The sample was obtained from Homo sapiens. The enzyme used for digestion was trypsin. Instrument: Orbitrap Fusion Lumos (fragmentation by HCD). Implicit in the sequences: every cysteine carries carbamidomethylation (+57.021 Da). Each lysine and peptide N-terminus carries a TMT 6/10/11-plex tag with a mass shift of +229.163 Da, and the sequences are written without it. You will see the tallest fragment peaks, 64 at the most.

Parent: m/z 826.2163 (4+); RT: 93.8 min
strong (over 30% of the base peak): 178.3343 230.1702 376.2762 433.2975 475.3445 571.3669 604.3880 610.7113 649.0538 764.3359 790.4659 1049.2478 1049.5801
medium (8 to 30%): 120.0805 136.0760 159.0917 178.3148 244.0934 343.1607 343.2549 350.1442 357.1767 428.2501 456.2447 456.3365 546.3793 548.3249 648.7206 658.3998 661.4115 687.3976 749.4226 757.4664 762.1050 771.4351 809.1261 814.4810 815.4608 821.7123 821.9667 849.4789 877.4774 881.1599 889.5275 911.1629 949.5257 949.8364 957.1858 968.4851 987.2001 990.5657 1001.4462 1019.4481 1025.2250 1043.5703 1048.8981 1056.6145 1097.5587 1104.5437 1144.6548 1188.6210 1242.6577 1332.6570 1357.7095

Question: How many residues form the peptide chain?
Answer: It has 24 residues.

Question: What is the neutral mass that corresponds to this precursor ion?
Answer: That works out to 3300.836 Da: (m/z − 1.00728) × 4.

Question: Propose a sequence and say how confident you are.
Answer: ILDSVGIEADDDRLNKVISELN(deam)GK, 0.99

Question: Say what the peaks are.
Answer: [(230.1702, "intact tag"), (343.2549, "b1"), (376.2762, "y1"), (433.2975, "y2"), (456.3365, "b2"), (548.3249, "y3"), (571.3669, "b3"), (610.7113, "y12+++"), (649.0538, "y13+++"), (658.3998, "b4"), (661.4115, "y4"), (687.3976, "y14+++"), (749.4226, "y16+++"), (757.4664, "b5"), (771.4351, "b17+++"), (790.4659, "y5"), (809.1261, "b18+++"), (814.4810, "b6"), (821.7123, "prec-H2O++++"), (821.9667, "prec-NH3++++"), (877.4774, "y6"), (881.1599, "b20+++"), (911.1629, "y21+++"), (949.5257, "y22+++"), (957.1858, "b22+++"), (987.2001, "y23+++"), (990.5657, "y7"), (1056.6145, "b8"), (1242.6577, "b10"), (1357.7095, "b11")]

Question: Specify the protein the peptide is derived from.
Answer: Large ribosomal subunit protein P2 (RPLP2, P05387), residues 26 to 49.

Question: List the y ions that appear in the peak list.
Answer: y1, y2, y3, y4, y5, y6, y7, y12, y13, y14, y16, y21, y22 and y23.

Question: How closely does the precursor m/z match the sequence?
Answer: The computed m/z is 826.2169; the error is therefore -0.7 ppm.